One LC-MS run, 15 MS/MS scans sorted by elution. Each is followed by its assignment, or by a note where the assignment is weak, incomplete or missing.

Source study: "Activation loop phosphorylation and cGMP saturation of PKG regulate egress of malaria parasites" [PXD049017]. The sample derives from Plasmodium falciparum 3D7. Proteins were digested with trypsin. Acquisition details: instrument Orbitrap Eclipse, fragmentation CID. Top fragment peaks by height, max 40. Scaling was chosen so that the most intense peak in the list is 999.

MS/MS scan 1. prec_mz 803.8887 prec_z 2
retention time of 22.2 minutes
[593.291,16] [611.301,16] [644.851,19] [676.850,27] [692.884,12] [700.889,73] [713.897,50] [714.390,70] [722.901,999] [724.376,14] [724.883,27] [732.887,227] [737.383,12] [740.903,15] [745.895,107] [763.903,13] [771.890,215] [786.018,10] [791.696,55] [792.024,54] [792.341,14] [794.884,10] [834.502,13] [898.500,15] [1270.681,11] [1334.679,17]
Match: [TMTpro]-S[Phospho]IQM[Oxidation]TSNNRR (0.25); [TMTpro]-SIQM[Oxidation]TS[Phospho]NNRR (0.20); [TMTpro]-SIQM[Oxidation]T[Phospho]SNNRR (0.10); something else (0.45)
The doubt is over which residue is modified.
Peak labels, assuming the first:
* 771.890 = precursor-CH4SO++
* 1334.679 = b9-H3PO4
* 794.884 = precursor-H2O++

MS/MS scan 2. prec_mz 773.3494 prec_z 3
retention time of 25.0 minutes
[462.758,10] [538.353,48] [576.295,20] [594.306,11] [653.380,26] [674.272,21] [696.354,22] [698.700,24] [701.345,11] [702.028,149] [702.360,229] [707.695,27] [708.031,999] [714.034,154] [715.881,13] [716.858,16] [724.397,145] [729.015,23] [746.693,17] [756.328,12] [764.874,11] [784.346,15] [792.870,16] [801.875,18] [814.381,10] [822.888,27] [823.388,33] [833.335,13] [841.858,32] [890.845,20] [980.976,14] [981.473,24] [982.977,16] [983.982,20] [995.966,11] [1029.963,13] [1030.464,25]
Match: [TMTpro]-S[Phospho]SDNERGPS[Phospho]RDDSK[TMTpro] (0.45); [TMTpro]-SS[Phospho]DNERGPS[Phospho]RDDSK[TMTpro] (0.40)
The doubt is over which residue is modified.
Peak labels, assuming the first:
* 538.353 = y2
* 823.388 = y11++ isotope
* 841.858 = b12-H3PO4++
* 822.888 = y11++
* 653.380 = y3
* 674.272 = b3
* 890.845 = b12++
* 576.295 = b3-H3PO4
* 784.346 = b11-H3PO4++
* 833.335 = b11++
* 701.345 = y9++
* 814.381 = y11-NH3++
* 462.758 = y5++

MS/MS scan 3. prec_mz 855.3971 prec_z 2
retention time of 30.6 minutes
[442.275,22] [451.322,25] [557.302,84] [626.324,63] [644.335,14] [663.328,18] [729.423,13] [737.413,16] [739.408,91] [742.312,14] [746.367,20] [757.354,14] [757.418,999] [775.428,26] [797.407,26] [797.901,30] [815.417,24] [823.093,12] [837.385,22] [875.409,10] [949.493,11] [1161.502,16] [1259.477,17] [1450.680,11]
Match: [TMTpro]-ENDT[Phospho]EGNDK[TMTpro] (0.90)
Peak labels:
* 451.322 = y1
* 746.367 = b4-H3PO4
* 663.328 = b3
* 1259.477 = b8
* 1161.502 = b8-H3PO4
* 737.413 = y4
* 949.493 = y6-H3PO4
* 875.409 = b5-H3PO4

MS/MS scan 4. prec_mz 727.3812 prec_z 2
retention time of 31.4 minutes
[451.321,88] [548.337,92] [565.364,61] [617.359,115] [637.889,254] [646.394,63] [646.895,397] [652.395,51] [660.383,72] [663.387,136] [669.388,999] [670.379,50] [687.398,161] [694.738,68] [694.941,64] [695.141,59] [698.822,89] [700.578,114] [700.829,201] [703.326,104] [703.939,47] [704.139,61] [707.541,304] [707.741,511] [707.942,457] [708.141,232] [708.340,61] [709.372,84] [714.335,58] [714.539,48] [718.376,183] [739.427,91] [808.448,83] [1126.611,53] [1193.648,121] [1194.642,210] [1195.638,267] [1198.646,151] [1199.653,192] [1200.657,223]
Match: [TMTpro]-GSVS[Phospho]SSNK[TMTpro] (0.85); something else (0.15)
Peak labels:
* 718.376 = precursor-H2O++
* 617.359 = b4-H3PO4
* 548.337 = b3
* 739.427 = y4
* 451.321 = y1
* 808.448 = y5-H3PO4
* 565.364 = y2
* 652.395 = y3

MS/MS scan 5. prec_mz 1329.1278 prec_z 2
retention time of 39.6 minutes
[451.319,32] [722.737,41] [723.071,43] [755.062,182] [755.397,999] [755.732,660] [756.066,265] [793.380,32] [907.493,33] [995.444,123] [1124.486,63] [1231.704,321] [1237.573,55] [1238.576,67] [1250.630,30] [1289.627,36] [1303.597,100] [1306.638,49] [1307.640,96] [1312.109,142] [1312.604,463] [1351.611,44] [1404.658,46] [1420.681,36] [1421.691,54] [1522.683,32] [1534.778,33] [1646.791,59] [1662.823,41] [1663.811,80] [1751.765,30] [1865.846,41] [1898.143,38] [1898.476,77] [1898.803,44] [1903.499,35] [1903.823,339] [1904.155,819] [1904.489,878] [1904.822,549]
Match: [TMTpro]-EMNNSDELNGNNNNNNNK[TMTpro] (0.90)
Peak labels:
* 995.444 = b6
* 1238.576 = b8 isotope
* 1124.486 = b7
* 1237.573 = b8
* 1421.691 = y10 isotope
* 1306.638 = y9
* 1351.611 = b9
* 1662.823 = y12
* 1420.681 = y10
* 1289.627 = y9-NH3
* 907.493 = y5
* 451.319 = y1
* 793.380 = b4
* 1522.683 = b11

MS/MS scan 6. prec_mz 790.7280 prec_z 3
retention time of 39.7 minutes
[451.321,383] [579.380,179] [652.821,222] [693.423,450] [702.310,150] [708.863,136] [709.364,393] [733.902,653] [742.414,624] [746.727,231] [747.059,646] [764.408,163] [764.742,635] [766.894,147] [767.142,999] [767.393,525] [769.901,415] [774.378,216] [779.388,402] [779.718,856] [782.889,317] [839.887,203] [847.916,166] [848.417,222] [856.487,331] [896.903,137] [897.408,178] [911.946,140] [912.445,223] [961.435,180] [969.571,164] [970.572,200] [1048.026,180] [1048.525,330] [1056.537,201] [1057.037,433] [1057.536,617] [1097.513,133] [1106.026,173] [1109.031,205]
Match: [TMTpro]-NNRSNTNS[Phospho]ELYNQK[TMTpro] (0.60); [TMTpro]-NNRSNT[Phospho]NSELYNQK[TMTpro] (0.20); [TMTpro]-NNRS[Phospho]NTNSELYNQK[TMTpro] (0.10)
The doubt is over which residue is modified.
Peak labels, assuming the first:
* 693.423 = y3
* 451.321 = y1
* 856.487 = y4
* 970.572 = y5 isotope
* 579.380 = y2
* 969.571 = y5
* 708.863 = b10-H3PO4++

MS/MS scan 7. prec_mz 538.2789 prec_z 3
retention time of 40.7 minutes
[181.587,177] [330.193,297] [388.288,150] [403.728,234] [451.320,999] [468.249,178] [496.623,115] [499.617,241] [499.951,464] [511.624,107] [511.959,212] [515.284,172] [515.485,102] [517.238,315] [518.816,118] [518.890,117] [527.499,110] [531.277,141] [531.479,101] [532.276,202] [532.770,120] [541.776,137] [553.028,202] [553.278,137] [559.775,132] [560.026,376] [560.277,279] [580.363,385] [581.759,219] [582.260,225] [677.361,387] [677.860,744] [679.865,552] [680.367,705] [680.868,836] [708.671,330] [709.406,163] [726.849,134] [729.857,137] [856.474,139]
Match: [TMTpro]-RES[Phospho]FEEK[TMTpro] (0.99)
Peak labels:
* 451.320 = y1
* 580.363 = y2
* 517.238 = b5++
* 330.193 = b3-H3PO4++
* 403.728 = b4-H3PO4++
* 582.260 = b6++ isotope
* 581.759 = b6++
* 532.276 = precursor-H2O+++
* 468.249 = b5-H3PO4++
* 709.406 = y3
* 856.474 = y4
* 532.770 = b6-H3PO4++

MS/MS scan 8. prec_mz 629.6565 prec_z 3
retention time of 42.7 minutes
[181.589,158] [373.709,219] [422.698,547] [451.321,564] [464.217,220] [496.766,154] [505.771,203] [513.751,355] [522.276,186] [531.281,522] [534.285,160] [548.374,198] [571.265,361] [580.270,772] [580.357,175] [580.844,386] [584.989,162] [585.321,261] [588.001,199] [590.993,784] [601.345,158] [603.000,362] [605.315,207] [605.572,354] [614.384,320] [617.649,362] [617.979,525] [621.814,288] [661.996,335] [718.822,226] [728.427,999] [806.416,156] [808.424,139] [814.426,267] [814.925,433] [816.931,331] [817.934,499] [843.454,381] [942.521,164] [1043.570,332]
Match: [TMTpro]-RS[Phospho]TDTVDNYK[TMTpro] (0.55); [TMTpro]-RST[Phospho]DTVDNYK[TMTpro] (0.40)
The doubt is over which residue is modified.
Peak labels, assuming the first:
* 728.427 = y3
* 580.270 = b7++
* 451.321 = y1
* 422.698 = b4++
* 531.281 = b7-H3PO4++
* 843.454 = y4
* 571.265 = b7-H2O++
* 513.751 = b6-H2O++
* 1043.570 = y6
* 614.384 = y2
* 621.814 = y8-NH3++
* 718.822 = b9++
* 464.217 = b5-H2O++
* 373.709 = b4-H3PO4++
* 942.521 = y5

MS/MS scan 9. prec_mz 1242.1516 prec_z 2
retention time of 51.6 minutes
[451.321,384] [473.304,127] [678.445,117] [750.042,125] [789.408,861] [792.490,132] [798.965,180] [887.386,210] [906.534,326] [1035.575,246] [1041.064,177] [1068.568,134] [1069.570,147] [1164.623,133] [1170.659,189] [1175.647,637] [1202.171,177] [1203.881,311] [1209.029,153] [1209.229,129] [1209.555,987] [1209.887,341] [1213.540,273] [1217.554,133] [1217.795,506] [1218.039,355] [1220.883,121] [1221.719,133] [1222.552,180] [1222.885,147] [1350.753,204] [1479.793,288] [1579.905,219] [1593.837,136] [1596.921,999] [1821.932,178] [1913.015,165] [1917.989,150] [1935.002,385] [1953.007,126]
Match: [TMTpro]-S[Phospho]VSNDK[TMTpro]EENNNLK[TMTpro] (0.80); [TMTpro]-SVS[Phospho]NDK[TMTpro]EENNNLK[TMTpro] (0.15)
The doubt is over which residue is modified.
Peak labels, assuming the first:
* 1596.921 = y8
* 789.408 = b5-H3PO4
* 1935.002 = b12-H3PO4
* 451.321 = y1
* 906.534 = y5
* 1479.793 = b8-H3PO4
* 1035.575 = y6
* 1579.905 = y8-NH3
* 887.386 = b5
* 1350.753 = b7-H3PO4
* 798.965 = y8++
* 1821.932 = b11-H3PO4
* 1913.015 = y11
* 1593.837 = b9-H3PO4
* 1221.719 = b6-H3PO4
* 1164.623 = y7
* 792.490 = y4
* 473.304 = b2-H3PO4
* 678.445 = y3

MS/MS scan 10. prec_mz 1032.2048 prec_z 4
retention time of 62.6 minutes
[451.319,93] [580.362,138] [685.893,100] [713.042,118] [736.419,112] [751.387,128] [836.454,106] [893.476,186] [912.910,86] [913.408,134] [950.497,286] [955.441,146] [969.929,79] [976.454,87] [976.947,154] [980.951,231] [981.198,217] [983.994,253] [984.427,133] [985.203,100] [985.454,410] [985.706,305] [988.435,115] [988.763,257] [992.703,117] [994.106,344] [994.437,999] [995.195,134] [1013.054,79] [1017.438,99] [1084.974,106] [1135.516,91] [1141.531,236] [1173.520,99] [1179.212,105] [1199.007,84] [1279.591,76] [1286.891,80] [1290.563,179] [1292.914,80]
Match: [Acetyl]-S[Phospho]NNHNNFIYC[Carbamidomethyl]SGTEDDHVNNAETGGK[TMTpro]EDEK[TMTpro] (0.40); [Acetyl]-SNNHNNFIY[Phospho]C[Carbamidomethyl]SGTEDDHVNNAETGGK[TMTpro]EDEK[TMTpro] (0.10); [Acetyl]-SNNHNNFIYC[Carbamidomethyl]S[Phospho]GTEDDHVNNAETGGK[TMTpro]EDEK[TMTpro] (0.05); something else (0.45)
The doubt is over which residue is modified.
Peak labels, assuming the first:
* 950.497 = y12++
* 893.476 = y11++
* 580.362 = y2
* 736.419 = y8++
* 836.454 = y10++
* 685.893 = y7++
* 451.319 = y1

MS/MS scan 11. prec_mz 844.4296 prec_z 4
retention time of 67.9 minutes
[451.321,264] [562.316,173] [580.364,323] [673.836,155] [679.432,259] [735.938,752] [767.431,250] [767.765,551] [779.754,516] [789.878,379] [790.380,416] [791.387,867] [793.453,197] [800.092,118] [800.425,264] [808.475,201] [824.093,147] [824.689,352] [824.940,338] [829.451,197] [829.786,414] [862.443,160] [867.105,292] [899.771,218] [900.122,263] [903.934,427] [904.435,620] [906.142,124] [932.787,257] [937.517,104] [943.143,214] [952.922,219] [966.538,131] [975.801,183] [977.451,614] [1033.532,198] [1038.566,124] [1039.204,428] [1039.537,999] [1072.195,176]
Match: [TMTpro]-GAEGGDADNVRYS[Phospho]IDK[TMTpro]TEEVEK[TMTpro] (0.95)
Peak labels:
* 791.387 = b6
* 735.938 = y7++
* 904.435 = b15-H3PO4++ isotope
* 977.451 = b8
* 903.934 = b15-H3PO4++
* 790.380 = b13-H3PO4++ isotope
* 789.878 = b13-H3PO4++
* 580.364 = y2
* 451.321 = y1
* 800.425 = y14+++ isotope
* 679.432 = y3
* 952.922 = b15++
* 808.475 = y4
* 793.453 = y8++
* 562.316 = b3
* 673.836 = b11++
* 1038.566 = y6
* 800.092 = y14+++
* 937.517 = y5

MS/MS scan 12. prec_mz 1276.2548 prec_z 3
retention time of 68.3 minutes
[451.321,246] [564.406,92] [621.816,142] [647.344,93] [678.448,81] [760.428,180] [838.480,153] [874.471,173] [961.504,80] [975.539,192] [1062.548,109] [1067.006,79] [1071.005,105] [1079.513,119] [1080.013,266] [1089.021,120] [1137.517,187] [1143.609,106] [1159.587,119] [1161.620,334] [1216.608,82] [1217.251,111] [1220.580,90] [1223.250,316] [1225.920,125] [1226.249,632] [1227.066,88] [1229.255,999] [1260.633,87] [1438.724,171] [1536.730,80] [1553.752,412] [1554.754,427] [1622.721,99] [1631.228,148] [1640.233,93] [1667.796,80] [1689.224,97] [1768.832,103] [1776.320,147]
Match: [TMTpro]-NNNINSTVNYDNTNTEENITS[Phospho]DHC[Carbamidomethyl]NIK[TMTpro] (0.85); [TMTpro]-NNNINSTVNYDNTNTEENIT[Phospho]SDHC[Carbamidomethyl]NIK[TMTpro] (0.10)
The doubt is over which residue is modified.
Peak labels, assuming the first:
* 1554.754 = b11 isotope
* 1553.752 = b11
* 1161.620 = b8
* 451.321 = y1
* 975.539 = y5
* 1137.517 = y16++
* 760.428 = b4
* 874.471 = b5
* 1438.724 = b10
* 838.480 = y4
* 1159.587 = y7-H3PO4
* 1062.548 = b7
* 1143.609 = b8-H2O
* 1768.832 = b13
* 647.344 = b3
* 564.406 = y2
* 1260.633 = y8-H3PO4
* 678.448 = y3
* 961.504 = b6
* 1536.730 = b11-NH3
* 1667.796 = b12

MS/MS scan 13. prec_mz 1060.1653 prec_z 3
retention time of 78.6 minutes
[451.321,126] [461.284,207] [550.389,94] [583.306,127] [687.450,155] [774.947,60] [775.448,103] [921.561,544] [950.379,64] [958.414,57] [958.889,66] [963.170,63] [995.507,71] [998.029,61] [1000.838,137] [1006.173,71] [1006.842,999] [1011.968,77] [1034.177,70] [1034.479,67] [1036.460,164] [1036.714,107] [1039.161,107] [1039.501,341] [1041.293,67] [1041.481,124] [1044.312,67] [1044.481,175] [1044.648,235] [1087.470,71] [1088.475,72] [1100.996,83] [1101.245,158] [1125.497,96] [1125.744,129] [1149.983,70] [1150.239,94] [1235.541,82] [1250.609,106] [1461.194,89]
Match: [TMTpro]-YDM[Oxidation]NNEFS[Phospho]NDENSALIPHHVK[TMTpro] (0.80); [TMTpro]-YDM[Oxidation]NNEFSNDENS[Phospho]ALIPHHVK[TMTpro] (0.10)
The doubt is over which residue is modified.
Peak labels, assuming the first:
* 921.561 = y5
* 461.284 = y5++
* 687.450 = y3
* 583.306 = b2
* 451.321 = y1
* 775.448 = y11++ isotope
* 550.389 = y2
* 1088.475 = b6 isotope
* 1087.470 = b6
* 774.947 = y11++

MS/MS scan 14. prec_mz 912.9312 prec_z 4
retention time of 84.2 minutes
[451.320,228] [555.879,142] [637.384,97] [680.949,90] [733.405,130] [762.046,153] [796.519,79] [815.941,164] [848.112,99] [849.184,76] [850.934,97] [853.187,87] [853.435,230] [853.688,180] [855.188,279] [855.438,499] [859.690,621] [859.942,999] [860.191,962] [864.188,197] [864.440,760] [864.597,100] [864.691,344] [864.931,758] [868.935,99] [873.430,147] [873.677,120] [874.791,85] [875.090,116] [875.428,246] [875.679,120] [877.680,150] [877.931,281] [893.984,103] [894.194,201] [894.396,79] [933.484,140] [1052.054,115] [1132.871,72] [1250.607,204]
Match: [TMTpro]-ELADAETTDTS[Phospho]DS[Phospho]EDEDHIINK[TMTpro]K[TMTpro] (0.45); [TMTpro]-ELADAETTDT[Phospho]S[Phospho]DSEDEDHIINK[TMTpro]K[TMTpro] (0.10); [TMTpro]-ELADAETTDT[Phospho]SDS[Phospho]EDEDHIINK[TMTpro]K[TMTpro] (0.10); something else (0.35)
The doubt is over which residue is modified.
Peak labels, assuming the first:
* 451.320 = y1
* 1250.607 = b9
* 555.879 = y4++
* 933.484 = b6
* 733.405 = b4
* 680.949 = y6++

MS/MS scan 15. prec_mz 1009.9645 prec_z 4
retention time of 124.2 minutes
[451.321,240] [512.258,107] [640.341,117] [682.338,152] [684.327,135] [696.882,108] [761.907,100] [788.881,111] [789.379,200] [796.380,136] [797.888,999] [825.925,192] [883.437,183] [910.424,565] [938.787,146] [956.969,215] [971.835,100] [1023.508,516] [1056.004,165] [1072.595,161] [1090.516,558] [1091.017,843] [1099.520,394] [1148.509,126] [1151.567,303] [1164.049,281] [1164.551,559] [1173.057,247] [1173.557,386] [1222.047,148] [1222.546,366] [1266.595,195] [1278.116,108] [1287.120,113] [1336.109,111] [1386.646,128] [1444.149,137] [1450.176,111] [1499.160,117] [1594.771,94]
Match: [TMTpro]-DFDNNIQDTNLFSS[Phospho]EFDEELNEYRHEK[TMTpro] (0.90); [TMTpro]-DFDNNIQDTNLFS[Phospho]SEFDEELNEYRHEK[TMTpro] (0.05)
The doubt is over which residue is modified.
Peak labels, assuming the first:
* 910.424 = b5
* 1023.508 = b6
* 1099.520 = y15-H3PO4++
* 1173.557 = y16-H3PO4++ isotope
* 1222.546 = y16++ isotope
* 1151.567 = b7
* 1173.057 = y16-H3PO4++
* 451.321 = y1
* 956.969 = y12++
* 1266.595 = b8
* 825.925 = y10++
* 883.437 = y11++
* 1056.004 = y14-H3PO4++
* 682.338 = b3
* 1222.047 = y16++
* 796.380 = b4
* 1148.509 = y15++
* 640.341 = y7++
* 1499.160 = y21-NH3++
* 696.882 = y8++
* 1594.771 = b11